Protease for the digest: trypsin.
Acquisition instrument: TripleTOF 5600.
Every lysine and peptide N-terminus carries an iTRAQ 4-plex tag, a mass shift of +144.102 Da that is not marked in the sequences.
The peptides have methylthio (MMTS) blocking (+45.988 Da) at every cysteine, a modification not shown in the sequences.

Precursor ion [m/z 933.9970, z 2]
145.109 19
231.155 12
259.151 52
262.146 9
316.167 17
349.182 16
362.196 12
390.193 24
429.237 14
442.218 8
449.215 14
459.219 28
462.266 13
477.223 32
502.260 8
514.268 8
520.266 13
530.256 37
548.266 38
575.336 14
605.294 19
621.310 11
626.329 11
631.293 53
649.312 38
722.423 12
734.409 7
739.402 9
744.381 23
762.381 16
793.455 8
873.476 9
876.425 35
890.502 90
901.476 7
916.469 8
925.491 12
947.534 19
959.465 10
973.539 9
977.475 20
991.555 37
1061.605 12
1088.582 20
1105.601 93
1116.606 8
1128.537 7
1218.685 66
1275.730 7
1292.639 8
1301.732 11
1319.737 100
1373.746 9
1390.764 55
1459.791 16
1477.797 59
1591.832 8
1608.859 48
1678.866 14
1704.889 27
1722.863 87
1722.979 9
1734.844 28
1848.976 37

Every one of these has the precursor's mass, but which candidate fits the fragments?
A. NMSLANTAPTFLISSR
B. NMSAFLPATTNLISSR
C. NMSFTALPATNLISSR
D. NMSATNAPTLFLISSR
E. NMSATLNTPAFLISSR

Select E (NMSATLNTPAFLISSR). Matches (b and y ions) = 14 for A, 13 for B, 11 for C, 16 for D and 23 for E.

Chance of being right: 0.99
Assignments: cleaved tag = 145.11 | a1 = 231.16 | b1 = 259.15 | y2 = 262.15 | int(PAF) = 316.17 | y3 = 349.18 | a2 = 362.20 | b2 = 390.19 | b3-H2O = 459.22 | y4 = 462.27 | b3 = 477.22 | a4 = 520.27 | b4-H2O = 530.26 | b4 = 548.27 | a5 = 621.31 | b5-H2O = 631.29 | b5 = 649.31 | y6 = 722.42 | y14²⁺ = 739.40 | b6-H2O = 744.38 | b6 = 762.38 | y7 = 793.46 | y8-NH3 = 873.48 | b7 = 876.43 | y8 = 890.50 | precursor-NH3²⁺ = 925.49 | b8-H2O = 959.47 | y9-H2O = 973.54 | b8 = 977.48 | y9 = 991.56 | y10-NH3 = 1088.58 | y10 = 1105.60 | b10-NH3 = 1128.54 | y11 = 1218.69 | b11 = 1292.64 | y12-H2O = 1301.73 | y12 = 1319.74 | y13-NH3 = 1373.75 | y13 = 1390.76 | y14-H2O = 1459.79 | y14 = 1477.80 | y15-NH3 = 1591.83 | y15 = 1608.86